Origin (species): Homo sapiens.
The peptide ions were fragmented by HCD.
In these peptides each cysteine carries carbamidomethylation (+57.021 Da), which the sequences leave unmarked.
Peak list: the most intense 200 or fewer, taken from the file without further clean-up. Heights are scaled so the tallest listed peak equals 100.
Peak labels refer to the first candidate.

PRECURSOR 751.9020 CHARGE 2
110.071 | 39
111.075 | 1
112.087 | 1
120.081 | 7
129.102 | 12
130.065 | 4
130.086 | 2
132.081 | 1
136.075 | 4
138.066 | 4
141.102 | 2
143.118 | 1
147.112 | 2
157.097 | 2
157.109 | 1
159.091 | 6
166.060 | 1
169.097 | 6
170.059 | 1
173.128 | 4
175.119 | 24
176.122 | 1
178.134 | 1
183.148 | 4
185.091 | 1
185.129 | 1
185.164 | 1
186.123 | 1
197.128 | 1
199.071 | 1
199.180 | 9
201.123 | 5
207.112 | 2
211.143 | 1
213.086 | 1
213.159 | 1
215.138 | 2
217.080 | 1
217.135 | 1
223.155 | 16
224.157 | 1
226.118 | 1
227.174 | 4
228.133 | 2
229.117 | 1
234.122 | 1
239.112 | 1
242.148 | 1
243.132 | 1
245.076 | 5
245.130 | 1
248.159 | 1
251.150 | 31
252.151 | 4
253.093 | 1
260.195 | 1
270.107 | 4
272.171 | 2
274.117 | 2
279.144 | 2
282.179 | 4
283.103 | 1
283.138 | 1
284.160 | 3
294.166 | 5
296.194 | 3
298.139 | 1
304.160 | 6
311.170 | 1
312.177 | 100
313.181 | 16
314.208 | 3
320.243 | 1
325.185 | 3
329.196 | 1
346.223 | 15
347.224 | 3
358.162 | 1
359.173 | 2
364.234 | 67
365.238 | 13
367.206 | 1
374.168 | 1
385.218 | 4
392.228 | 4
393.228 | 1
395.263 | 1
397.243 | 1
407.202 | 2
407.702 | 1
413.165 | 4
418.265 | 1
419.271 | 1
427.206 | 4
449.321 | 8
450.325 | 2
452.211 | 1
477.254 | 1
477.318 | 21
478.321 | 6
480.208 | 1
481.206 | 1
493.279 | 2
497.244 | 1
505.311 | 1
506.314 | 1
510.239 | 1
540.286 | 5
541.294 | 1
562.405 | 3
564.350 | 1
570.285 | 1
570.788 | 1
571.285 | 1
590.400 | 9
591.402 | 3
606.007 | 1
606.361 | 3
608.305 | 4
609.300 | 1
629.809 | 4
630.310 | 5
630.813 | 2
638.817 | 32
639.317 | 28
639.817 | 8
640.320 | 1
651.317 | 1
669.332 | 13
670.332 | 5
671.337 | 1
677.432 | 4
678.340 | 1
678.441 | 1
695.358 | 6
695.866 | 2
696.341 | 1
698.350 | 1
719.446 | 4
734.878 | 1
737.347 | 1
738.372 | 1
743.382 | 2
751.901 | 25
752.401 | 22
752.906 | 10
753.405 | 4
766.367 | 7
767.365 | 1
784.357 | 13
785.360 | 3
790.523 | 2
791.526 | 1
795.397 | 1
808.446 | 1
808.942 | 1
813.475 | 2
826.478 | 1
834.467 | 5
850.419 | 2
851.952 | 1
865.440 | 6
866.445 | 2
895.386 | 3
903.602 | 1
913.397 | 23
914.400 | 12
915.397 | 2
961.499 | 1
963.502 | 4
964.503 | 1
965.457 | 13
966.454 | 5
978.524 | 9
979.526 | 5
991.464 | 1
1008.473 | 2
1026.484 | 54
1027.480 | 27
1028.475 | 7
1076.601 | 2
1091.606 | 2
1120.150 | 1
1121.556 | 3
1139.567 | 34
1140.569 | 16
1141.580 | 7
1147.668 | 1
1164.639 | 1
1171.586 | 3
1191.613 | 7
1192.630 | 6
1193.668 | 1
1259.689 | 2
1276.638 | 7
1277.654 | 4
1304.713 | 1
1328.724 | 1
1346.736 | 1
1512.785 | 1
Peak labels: 110.071 -> H immonium; 111.075 -> H immonium isotope; 112.087 -> R-NH3 immonium; 157.109 -> y1-H2O; 175.119 -> y1; 176.122 -> y1 isotope; 199.180 -> a2; 201.123 -> int. LD-CO; 215.138 -> int. LE-CO; 217.080 -> int. ED-CO; 223.155 -> int. LH-CO; 224.157 -> int. LH-CO isotope; 227.174 -> b2; 229.117 -> int. LD; 243.132 -> int. LE; 245.076 -> int. ED; 251.150 -> int. LH; 252.151 -> int. LH isotope; 253.093 -> int. DH; 294.166 -> y2-H2O; 312.177 -> y2; 313.181 -> y2 isotope; 346.223 -> b3-H2O; 347.224 -> b3-H2O isotope; 358.162 -> int. LED; 364.234 -> b3; 365.238 -> b3 isotope; 427.206 -> y3; 449.321 -> a4; 450.325 -> a4 isotope; 477.318 -> b4; 478.321 -> b4 isotope; 493.279 -> int. HLLE; 540.286 -> y4; 541.294 -> y4 isotope; 562.405 -> a5; 570.285 -> y9++; 570.788 -> y9++ isotope; 571.285 -> y9++ 2nd isotope; 590.400 -> b5; 591.402 -> b5 isotope; 629.809 -> y10-H2O++; 630.310 -> y10-NH3++; 630.813 -> y10-NH3++ isotope; 638.817 -> y10++; 639.317 -> y10++ isotope; 639.817 -> y10++ 2nd isotope; 640.320 -> y10++ 3rd isotope; 651.317 -> y5-H2O; 669.332 -> y5; 670.332 -> y5 isotope; 671.337 -> y5 2nd isotope; 695.358 -> y11++; 719.446 -> b6; 743.382 -> p-NH3++; 751.901 -> p++; 752.401 -> p++ isotope; 752.906 -> p++ 2nd isotope; 753.405 -> p++ 3rd isotope; 784.357 -> y6; 785.360 -> y6 isotope; 834.467 -> b7; 895.386 -> y7-H2O; 913.397 -> y7; 914.400 -> y7 isotope; 915.397 -> y7 2nd isotope; 963.502 -> b8; 964.503 -> b8 isotope; 1008.473 -> y8-H2O; 1026.484 -> y8; 1027.480 -> y8 isotope; 1028.475 -> y8 2nd isotope; 1076.601 -> b9; 1121.556 -> y9-H2O; 1139.567 -> y9; 1140.569 -> y9 isotope; 1141.580 -> y9 2nd isotope; 1191.613 -> b10; 1276.638 -> y10
Best hit: LLHLLEDELDHR (prob. 0.99)
Modifications: none
Chemical formula: C66H107N19O21
Mass error: +0.4 ppm
Bond coverage: 11 of 11
From protein: Zinc finger C3HC-type protein 1 (ZC3HC1, Q86WB0)
Location: 217-228
Protein's organism: Homo sapiens